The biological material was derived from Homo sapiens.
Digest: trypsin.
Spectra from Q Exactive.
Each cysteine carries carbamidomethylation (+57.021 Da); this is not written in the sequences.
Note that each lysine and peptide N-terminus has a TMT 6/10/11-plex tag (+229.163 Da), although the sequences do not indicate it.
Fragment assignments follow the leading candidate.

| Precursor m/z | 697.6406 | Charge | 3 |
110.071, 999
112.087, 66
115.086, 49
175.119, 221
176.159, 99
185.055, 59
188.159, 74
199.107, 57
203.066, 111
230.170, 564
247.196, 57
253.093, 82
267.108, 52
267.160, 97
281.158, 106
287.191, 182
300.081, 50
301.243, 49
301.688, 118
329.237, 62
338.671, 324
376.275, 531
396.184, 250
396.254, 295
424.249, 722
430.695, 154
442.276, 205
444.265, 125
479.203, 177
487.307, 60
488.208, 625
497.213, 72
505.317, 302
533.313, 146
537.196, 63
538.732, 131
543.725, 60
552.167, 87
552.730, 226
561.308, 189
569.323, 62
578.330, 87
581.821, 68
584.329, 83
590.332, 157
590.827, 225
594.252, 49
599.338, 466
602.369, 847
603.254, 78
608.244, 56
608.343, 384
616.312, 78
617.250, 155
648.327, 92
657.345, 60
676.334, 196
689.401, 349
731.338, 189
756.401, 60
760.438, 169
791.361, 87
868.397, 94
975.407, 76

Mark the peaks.
m/z 376.275: y1
m/z 505.317: y2
m/z 602.369: y3
m/z 301.688: y3++
m/z 689.401: y4
m/z 760.438: y5
m/z 287.191: b1
m/z 424.249: b2
m/z 561.308: b3
m/z 281.158: b3++
m/z 676.334: b4
m/z 338.671: b4++
m/z 791.361: b5
m/z 396.184: b5++
m/z 537.196: b7++
m/z 487.307: y2-H2O
m/z 430.695: b6-H3PO4++
m/z 975.407: b7-H3PO4
m/z 488.208: b7-H3PO4++
m/z 552.730: b8-H3PO4++
m/z 617.250: b9-H3PO4++
m/z 396.254: a2
m/z 533.313: a3
m/z 253.093: int. HD
m/z 110.071: immonium H
m/z 230.170: cleaved tag

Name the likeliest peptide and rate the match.
GHHDDS(+79.97)DEEASPEK (99%)

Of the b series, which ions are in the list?
b1, b2, b3, b4, b5 and b7.

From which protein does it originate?
Centrosome-associated protein 350 (CEP350, Q5VT06), residues 1643 to 1656.

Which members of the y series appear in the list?
y1, y2, y3, y4 and y5.

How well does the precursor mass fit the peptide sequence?
The calculated value is m/z 697.6405, and the resulting error is +0.2 ppm.